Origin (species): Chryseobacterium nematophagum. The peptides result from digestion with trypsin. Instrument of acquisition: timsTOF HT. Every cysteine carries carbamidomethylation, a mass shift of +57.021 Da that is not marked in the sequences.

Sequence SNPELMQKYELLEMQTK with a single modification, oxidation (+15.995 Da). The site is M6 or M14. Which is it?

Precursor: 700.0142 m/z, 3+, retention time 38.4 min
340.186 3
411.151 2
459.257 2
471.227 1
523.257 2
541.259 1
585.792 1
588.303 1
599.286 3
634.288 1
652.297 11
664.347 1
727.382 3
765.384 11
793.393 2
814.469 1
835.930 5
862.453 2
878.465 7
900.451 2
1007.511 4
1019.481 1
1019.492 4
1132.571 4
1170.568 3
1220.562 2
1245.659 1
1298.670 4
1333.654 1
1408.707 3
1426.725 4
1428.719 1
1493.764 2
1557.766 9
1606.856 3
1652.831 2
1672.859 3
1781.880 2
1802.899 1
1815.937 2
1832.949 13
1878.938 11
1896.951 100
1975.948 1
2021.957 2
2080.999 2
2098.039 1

Modification at M14 explains y5 at 652.297, y6 at 765.384 and y7 at 878.465; modification at M6 does not. The position is M14, as in SNPELMQKYELLEM[Oxidation]QTK.

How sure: 99%
Annotation:
- int PEL, 340.186
- b4-NH3, 411.151
- y4-CH4SO, 459.257
- int PELM, 471.227
- y4, 523.257
- b5, 541.259
- y9++, 585.792
- y5-CH4SO, 588.303
- int PELMQ, 599.286
- y5-H2O, 634.288
- y5, 652.297
- int PELMQK, 727.382
- y6, 765.384
- y7-CH4SO, 814.469
- y13++, 835.930
- y7, 878.465
- y14++, 900.451
- y8, 1007.511
- y9, 1170.568
- b10, 1220.562
- y10, 1298.670
- b11, 1333.654
- y11-H2O, 1408.707
- y11, 1426.725
- b12-H2O, 1428.719
- y12-CH4SO, 1493.764
- y12, 1557.766
- y13-CH4SO, 1606.856
- y13-H2O, 1652.831
- y14-H2O, 1781.880
- y15-CH4SO, 1832.949
- y15-H2O, 1878.938
- y15, 1896.951